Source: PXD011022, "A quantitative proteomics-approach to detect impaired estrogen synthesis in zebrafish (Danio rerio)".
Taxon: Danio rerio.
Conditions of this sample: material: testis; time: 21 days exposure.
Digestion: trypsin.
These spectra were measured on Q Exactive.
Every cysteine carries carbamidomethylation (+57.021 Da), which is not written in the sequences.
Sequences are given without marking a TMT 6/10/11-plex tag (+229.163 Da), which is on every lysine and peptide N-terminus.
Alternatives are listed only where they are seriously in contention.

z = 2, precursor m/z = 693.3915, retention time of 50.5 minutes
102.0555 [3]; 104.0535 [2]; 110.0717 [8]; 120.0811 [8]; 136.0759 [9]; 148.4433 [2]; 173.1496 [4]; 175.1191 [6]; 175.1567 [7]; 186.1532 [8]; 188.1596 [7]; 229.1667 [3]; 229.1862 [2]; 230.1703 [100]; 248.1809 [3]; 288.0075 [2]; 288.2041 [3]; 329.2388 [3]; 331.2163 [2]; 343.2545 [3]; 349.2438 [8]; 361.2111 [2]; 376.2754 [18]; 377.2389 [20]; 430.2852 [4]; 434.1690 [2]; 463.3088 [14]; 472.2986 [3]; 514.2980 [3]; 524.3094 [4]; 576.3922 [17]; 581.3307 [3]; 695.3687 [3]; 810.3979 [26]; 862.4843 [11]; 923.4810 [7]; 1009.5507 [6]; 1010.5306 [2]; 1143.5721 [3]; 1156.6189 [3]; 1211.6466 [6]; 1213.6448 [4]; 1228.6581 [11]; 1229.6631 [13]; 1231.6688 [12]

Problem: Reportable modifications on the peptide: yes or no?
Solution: No modifications to list.

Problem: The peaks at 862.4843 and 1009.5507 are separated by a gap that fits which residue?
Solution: A difference of 147.0664 is observed; it matches phenylalanine (F), residue mass 147.0684.

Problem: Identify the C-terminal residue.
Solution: K = lysine.

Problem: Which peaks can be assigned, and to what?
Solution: 376.2754: y1 +K | 463.3088: y2 +S | 576.3922: y3 +L | 862.4843: y6 +GND | 1009.5507: y7 +F | 377.2389: b1 +F | 524.3094: b2 +F | 581.3307: b3 +G | 695.3687: b4 +N | 810.3979: b5 +D | 923.4810: b6 +L | 349.2438: a1 | 434.1690: internal FGND | 120.0811: immonium F | 230.1703: intact tag

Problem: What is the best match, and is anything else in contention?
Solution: FFGNDLSK
Probability: 0.99

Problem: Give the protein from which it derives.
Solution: Glucosamine-6-phosphate isomerase (gnpda2, E7F0E2), residues 173 to 180.

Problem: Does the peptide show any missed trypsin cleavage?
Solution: No site was missed.

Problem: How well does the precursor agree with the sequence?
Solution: Compared with the calculated m/z (693.3951), the error amounts to -5.2 ppm.

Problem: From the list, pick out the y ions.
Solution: y1, y2, y3, y6 and y7.